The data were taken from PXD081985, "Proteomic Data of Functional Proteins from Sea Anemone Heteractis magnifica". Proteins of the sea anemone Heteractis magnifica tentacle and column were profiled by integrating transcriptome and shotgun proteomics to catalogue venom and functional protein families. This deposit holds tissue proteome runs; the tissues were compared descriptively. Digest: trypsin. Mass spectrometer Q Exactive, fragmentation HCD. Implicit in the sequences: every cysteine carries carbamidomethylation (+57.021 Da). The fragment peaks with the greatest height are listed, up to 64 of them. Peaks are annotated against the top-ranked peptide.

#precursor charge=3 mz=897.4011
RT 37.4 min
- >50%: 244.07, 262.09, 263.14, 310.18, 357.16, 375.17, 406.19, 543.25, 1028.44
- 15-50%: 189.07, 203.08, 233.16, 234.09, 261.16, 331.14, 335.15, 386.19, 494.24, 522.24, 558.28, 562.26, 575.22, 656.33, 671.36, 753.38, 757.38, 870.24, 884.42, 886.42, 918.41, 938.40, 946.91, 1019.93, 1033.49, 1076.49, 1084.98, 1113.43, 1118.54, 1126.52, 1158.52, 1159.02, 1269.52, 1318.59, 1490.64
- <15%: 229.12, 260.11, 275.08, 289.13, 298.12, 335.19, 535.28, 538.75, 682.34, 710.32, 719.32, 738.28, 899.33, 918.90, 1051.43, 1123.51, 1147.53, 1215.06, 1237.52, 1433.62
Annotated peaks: 233.16 -> int(LF-CO), 234.09 -> a2, 244.07 -> b2-H2O, 261.16 -> int(LF), 262.09 -> b2, 275.08 -> int(GGC), 289.13 -> int(CK), 335.15 -> y2, 357.16 -> b3-H2O, 375.17 -> b3, 406.19 -> y3, 494.24 -> a4, 522.24 -> b4, 543.25 -> y4, 656.33 -> y5, 757.38 -> y6, 886.42 -> y7, 938.40 -> y17-NH3²⁺, 946.91 -> y17²⁺, 1019.93 -> y18-NH3²⁺, 1028.44 -> y18²⁺, 1033.49 -> y8, 1084.98 -> y19²⁺, 1147.53 -> y9, 1158.52 -> y20²⁺, 1159.02 -> y20²⁺ iso1, 1215.06 -> y21²⁺, 1318.59 -> y11, 1433.62 -> y12, 1490.64 -> y13
Suggested sequence: CTLFLYGGCKGN[+0.9840]GNNFETLHACR - 0.95
Modifications: deamidation on N12; Chemical formula: C114H172N34O36S3; Theoretical neutral mass: 2689.1836 Da; Backbone bonds with an ion: 16 of 22; Order not fixed by the main ion series: C1-T2, G7-K10, G13-N14, C22-R23